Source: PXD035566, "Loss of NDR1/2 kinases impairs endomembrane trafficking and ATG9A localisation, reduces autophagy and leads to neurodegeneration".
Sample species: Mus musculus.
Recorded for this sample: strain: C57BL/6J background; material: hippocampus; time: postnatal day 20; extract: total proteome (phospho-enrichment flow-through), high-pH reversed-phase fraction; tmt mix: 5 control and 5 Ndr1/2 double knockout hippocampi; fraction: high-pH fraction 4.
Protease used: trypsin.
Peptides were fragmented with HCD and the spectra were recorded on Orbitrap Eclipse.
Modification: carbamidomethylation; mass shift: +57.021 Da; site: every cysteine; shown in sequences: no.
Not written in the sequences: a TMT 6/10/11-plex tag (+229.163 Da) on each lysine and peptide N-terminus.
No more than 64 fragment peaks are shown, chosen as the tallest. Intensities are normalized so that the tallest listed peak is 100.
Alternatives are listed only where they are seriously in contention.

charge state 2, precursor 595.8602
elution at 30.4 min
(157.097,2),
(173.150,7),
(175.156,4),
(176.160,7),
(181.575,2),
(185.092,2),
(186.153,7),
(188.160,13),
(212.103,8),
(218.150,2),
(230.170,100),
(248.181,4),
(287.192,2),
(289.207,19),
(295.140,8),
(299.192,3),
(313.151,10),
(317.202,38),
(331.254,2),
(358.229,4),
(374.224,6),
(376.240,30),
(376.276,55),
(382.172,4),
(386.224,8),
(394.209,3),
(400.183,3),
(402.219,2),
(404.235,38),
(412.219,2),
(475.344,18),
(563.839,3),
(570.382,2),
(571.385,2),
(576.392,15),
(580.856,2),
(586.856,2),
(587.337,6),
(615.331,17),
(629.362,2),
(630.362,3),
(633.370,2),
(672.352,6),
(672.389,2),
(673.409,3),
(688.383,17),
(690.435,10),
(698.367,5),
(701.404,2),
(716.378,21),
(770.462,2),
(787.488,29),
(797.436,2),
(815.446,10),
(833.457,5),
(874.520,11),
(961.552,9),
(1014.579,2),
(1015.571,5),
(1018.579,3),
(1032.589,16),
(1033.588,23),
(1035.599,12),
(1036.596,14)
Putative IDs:
  SSPNTVK (99%)
Molecular formula: C46[13C]8H93N11[15N]2O16
Calculated monoisotopic mass: 1189.7072 Da
Mass error: -1.2 ppm
Matched intensity: 73%
Backbone bonds with an ion: 6 of 6
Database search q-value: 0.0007
From protein: Muscarinic acetylcholine receptor M1 (Chrm1, P12657)
Order taken from the database: none
Peak annotations:
157.097,internal SP-28
185.092,internal SP
212.103,internal PN
230.170,cleaved tag
289.207,a1
295.140,internal PNT-18
313.151,internal PNT
317.202,b1
376.240,a2
376.276,y1
386.224,b2-18
400.183,internal SPNT
404.235,b2
412.219,internal PNTV
475.344,y2
576.392,y3
586.856,parent-18(2+)
587.337,a4
615.331,b4
673.409,y4-17
688.383,a5
690.435,y4
698.367,b5-18
716.378,b5
770.462,y5-17
787.488,y5
797.436,b6-18
815.446,b6
874.520,y6